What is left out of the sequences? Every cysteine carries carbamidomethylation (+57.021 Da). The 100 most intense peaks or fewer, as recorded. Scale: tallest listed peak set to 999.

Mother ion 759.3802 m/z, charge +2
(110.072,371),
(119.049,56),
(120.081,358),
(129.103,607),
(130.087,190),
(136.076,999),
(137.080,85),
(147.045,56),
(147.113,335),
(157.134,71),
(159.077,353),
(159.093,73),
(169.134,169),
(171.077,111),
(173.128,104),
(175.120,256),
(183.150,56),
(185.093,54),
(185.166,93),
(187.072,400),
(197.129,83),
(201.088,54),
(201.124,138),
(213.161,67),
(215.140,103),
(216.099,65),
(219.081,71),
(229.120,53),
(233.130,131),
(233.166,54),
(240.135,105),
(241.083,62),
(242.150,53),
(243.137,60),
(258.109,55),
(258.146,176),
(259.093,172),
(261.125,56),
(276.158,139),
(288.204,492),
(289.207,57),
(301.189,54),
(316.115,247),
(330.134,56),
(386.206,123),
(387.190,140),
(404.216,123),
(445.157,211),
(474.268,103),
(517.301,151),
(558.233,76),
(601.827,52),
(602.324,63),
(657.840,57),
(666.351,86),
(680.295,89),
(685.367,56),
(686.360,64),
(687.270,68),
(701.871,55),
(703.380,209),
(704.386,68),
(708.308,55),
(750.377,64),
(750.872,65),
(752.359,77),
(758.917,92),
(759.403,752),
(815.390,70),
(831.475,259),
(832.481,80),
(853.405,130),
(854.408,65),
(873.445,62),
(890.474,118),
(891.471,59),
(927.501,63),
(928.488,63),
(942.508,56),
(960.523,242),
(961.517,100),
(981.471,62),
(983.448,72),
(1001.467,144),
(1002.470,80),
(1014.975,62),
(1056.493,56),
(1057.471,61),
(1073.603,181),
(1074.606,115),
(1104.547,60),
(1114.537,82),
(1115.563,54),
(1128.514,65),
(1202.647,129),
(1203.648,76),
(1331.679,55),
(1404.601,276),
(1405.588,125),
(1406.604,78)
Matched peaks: y1 = 147.113, y2 = 276.158, y3 = 404.216, y4 = 517.301, y5 = 703.380, y6 = 831.475, y7 = 960.523, y8 = 1073.603, y9 = 1202.647, y9²⁺ = 601.827, y10 = 1331.679, y10²⁺ = 666.351, y11²⁺ = 701.871, b2 = 187.072, b3 = 316.115, b4 = 445.157, b5 = 558.233, b6 = 687.270, b7 = 815.390, b8 = 1001.467, b9 = 1114.537, y1-H2O = 129.103, y1-NH3 = 130.087, y2-H2O = 258.146, y3-H2O = 386.206, y3-NH3 = 387.190, y5-H2O = 685.367, y5-NH3 = 686.360, y7-H2O = 942.508, y10-NH3²⁺ = 657.840, b8-H2O = 983.448, a2 = 159.077, p-H2O²⁺ = 750.377, p-NH3²⁺ = 750.872, int(AEE) = 330.134, W immonium = 159.093, y9²⁺ iso1 = 602.324, y5 iso1 = 704.386, y6 iso1 = 832.481, b8 iso1 = 1002.470, y8 iso1 = 1074.606, y9 iso1 = 1203.648
First choice: DAEELEKWIQEK (99%)
PTMs: none | Chemical formula: C67H104N16O24 | Monoisotopic mass: 1516.7409 Da | From protein: Spectrin alpha chain, non-erythrocytic 1 (SPTAN1, Q13813) | Precursor neutral mass: 1516.746 Da

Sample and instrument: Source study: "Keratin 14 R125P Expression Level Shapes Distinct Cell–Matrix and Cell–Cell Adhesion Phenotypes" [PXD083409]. The sample was obtained from Homo sapiens. Experimental condition: material: integrin adhesion complexes from keratinocytes; time: 72 h culture; extract: DTBP-crosslinked integrin adhesion complex isolation, in-gel trypsin digestion. Protease used: trypsin. For these measurements the instrument was Q Exactive HF.